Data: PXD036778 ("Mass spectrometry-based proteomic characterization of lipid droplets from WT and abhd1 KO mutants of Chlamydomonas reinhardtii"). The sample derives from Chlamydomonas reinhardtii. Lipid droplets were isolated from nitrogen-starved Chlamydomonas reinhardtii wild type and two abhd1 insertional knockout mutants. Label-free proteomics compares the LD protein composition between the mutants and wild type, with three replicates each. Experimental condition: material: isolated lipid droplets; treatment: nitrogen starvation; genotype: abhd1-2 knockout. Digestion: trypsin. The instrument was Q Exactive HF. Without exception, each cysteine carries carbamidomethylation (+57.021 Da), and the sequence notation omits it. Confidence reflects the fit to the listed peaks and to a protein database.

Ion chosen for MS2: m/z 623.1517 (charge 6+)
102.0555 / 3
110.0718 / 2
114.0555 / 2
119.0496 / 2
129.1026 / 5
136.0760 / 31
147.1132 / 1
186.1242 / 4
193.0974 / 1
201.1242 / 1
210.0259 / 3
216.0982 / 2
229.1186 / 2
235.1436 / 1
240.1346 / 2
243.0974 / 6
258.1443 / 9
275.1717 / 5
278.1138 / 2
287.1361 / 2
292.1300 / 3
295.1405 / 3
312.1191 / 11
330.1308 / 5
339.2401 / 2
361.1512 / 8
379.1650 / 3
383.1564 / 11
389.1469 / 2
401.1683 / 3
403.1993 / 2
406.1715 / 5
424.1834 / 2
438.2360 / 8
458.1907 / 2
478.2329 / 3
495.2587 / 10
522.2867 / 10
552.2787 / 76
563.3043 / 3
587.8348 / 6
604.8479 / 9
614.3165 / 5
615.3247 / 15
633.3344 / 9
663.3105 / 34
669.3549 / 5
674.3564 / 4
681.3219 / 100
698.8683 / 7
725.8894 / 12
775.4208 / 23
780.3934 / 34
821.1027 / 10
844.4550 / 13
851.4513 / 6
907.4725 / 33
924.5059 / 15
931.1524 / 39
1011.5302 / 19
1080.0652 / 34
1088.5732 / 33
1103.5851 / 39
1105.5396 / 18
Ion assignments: 147.1132 (y1 +K), 275.1717 (y2 +Q), 438.2360 (y3 +Y), 495.2587 (y4 +G), 552.2787 (y5 +G), 681.3219 (y6 +E), 780.3934 (y7 +V), 114.0555 (b1 +(+42.01)-A), 243.0974 (b2 +E), 330.1308 (b3 +S), 401.1683 (b4 +A), 458.1907 (b5 +G), 587.8348 (b11^2), 725.8894 (b13^2 +EF), 775.4208 (b14^2 +V), 1011.5302 (b18^2), 1080.0652 (b19^2 +H), 907.4725 (b25^3), 931.1524 (b26^3 +A), 129.1026 (y1-18), 258.1443 (y2-17), 478.2329 (y4-17), 663.3105 (y6-18), 312.1191 (b3-18), 383.1564 (b4-18), 522.2867 (b10-18^2), 186.1242 (int. GK), 201.1242 (int. VE-28), 216.0982 (int. SAG), 229.1186 (int. VE), 278.1138 (int. GGY), 287.1361 (int. ASGA), 292.1300 (int. YQ), 339.2401 (int. KPL), 406.1715 (int. GGYQ), 102.0555 (E immonium), 110.0718 (H immonium), 136.0760 (Y immonium)
Ranking:
1) (+42.01)-AESAGKPLKHLEFVHTYAHKFASGAAYVEGGYQK: 0.99
Formula: C172H253N45O49
Theoretical neutral mass: 3732.8689 Da
Protein match: Uncharacterized protein (CHLRE_09g405500v5, A0A2K3DF70)
Location: 2-35
Species: Chlamydomonas reinhardtii
Measured neutral mass: 3732.867 Da
Order not fixed by the main ion series: K6-L11, E12-F13, H15-A18, K20-A25